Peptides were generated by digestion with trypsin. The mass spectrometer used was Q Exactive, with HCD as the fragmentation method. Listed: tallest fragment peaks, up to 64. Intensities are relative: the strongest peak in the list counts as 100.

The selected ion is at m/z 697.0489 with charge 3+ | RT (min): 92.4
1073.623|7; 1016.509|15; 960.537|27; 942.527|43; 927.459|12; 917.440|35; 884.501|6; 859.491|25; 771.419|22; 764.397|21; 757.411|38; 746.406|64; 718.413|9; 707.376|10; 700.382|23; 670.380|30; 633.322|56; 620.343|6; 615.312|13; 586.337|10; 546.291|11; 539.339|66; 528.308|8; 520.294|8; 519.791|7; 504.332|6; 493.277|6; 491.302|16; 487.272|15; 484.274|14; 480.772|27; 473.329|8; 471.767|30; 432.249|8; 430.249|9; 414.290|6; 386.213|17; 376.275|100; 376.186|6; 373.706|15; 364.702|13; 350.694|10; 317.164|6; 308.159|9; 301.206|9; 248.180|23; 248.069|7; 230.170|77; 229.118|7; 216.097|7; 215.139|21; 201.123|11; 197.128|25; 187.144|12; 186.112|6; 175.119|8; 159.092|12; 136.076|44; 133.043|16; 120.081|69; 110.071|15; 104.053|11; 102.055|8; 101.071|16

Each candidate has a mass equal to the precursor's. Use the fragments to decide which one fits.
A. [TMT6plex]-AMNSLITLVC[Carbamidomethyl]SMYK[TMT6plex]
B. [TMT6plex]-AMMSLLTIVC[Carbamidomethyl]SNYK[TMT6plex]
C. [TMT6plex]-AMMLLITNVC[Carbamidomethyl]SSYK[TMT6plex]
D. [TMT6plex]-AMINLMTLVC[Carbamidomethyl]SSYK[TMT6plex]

Selected: A, [TMT6plex]-AMNSLITLVC[Carbamidomethyl]SMYK[TMT6plex]. Matched b and y ions: 14 for A, 4 for B, 5 for C and 4 for D.

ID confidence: 99%
Annotation: 104.053 immonium M; 133.043 immonium C(cam); 136.076 immonium Y; 187.144 int IT-CO; 197.128 int IT-H2O; 201.123 int SL; 215.139 int IT; 230.170 intact tag; 248.069 int C[Carbamidomethyl]S; 301.206 b1; 376.275 y1; 432.249 b2; 539.339 y2; 546.291 b3; 615.312 b4-H2O; 633.322 b4; 670.380 y3; 718.413 a5; 746.406 b5; 757.411 y4; 859.491 b6; 917.440 y5; 942.527 b7-H2O; 960.537 b7; 1016.509 y6; 1073.623 b8